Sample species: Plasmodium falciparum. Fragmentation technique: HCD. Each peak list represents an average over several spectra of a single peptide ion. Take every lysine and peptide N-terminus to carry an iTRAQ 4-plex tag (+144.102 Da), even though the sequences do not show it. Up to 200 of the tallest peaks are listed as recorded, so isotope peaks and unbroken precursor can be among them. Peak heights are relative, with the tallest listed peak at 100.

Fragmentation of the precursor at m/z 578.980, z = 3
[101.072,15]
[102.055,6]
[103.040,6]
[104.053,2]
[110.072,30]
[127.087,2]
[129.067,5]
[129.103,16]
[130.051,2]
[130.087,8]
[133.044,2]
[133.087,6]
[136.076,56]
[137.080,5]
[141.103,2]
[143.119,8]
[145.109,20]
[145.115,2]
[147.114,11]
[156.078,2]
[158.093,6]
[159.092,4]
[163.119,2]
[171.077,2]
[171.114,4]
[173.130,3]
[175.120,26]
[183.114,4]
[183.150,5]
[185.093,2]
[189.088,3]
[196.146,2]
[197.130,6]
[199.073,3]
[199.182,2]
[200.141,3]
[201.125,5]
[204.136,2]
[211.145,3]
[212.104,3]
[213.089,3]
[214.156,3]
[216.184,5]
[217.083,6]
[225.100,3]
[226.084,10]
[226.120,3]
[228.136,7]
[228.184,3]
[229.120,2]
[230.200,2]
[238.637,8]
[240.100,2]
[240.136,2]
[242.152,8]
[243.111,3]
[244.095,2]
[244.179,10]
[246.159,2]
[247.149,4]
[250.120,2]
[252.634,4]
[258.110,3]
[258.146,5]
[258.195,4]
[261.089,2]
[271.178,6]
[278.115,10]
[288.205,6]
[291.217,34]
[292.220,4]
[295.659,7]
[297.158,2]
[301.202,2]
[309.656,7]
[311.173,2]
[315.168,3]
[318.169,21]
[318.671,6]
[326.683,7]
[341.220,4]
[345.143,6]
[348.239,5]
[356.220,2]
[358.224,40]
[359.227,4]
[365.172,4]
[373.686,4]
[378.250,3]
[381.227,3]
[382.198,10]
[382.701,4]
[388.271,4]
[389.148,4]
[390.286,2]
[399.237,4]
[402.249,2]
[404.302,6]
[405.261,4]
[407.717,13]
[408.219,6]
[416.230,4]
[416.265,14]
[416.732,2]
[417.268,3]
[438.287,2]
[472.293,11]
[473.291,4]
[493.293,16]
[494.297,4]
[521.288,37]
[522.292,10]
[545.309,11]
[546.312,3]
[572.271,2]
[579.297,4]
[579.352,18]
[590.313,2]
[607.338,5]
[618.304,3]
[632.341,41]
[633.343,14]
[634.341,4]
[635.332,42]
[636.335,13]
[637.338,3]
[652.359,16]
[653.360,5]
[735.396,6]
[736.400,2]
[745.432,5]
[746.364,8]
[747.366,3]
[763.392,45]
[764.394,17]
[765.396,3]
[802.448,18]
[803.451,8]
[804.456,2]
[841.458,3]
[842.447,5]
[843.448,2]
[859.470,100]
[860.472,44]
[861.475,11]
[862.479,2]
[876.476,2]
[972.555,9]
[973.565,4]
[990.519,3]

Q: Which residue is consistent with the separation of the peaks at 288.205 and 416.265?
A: With a residue mass of 128.059, glutamine (Q) matches the gap of 128.060.

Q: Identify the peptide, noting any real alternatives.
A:
1. VNYNQIGGLSEQIR - 0.99

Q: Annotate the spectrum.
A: Imm-Q at 101.072; Imm-E at 102.055; Imm-Y at 136.076; Imm-Y iso1 at 137.080; int(IG-CO) at 143.119; whole tag at 145.109; y1-NH3 at 158.093; int(IG) at 171.114; int(LS-CO) at 173.130; y1 at 175.120; int(LS-H2O) at 183.114; int(SE-CO) at 189.088; int(SE-H2O) at 199.073; int(LS) at 201.125; int(QI-CO) at 214.156; a1 at 216.184; int(SE) at 217.083; int(IGG) at 228.136; int(EQ-H2O) at 240.100; int(GLS-H2O) at 240.136; int(QI) at 242.152; int(NQ) at 243.111; b1 at 244.179; int(NY-CO) at 250.120; int(EQ) at 258.110; int(GLS) at 258.146; y2-NH3 at 271.178; int(NY) at 278.115; y2 at 288.205; int(GGLS) at 315.168; int(IGGL) at 341.220; int(SEQ) at 345.143; b2 at 358.224; b2 iso1 at 359.227; y3-NH3 at 399.237; y3 at 416.265; y3 iso1 at 417.268; a3 at 493.293; a3 iso1 at 494.297; b3 at 521.288; b3 iso1 at 522.292; y4 at 545.309; y4 iso1 at 546.312; a4 at 607.338; b4-NH3 at 618.304; y5 at 632.341; y5 iso1 at 633.343; y5 iso2 at 634.341; b4 at 635.332; b4 iso1 at 636.335; b4 iso2 at 637.338; a5 at 735.396; a5 iso1 at 736.400; y6 at 745.432; b5 at 763.392; b5 iso1 at 764.394; b5 iso2 at 765.396; y7 at 802.448; y7 iso1 at 803.451; y7 iso2 at 804.456; y8-H2O at 841.458; y8-NH3 at 842.447; y8-NH3 iso1 at 843.448; y8 at 859.470; y8 iso1 at 860.472; y8 iso2 at 861.475; y8 iso3 at 862.479; b6 at 876.476; y9 at 972.555; y9 iso1 at 973.565; b8 at 990.519

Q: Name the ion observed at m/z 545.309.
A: m/z 545.309 is due to y4, that is, the last 4 residues (EQIR), charge 1+.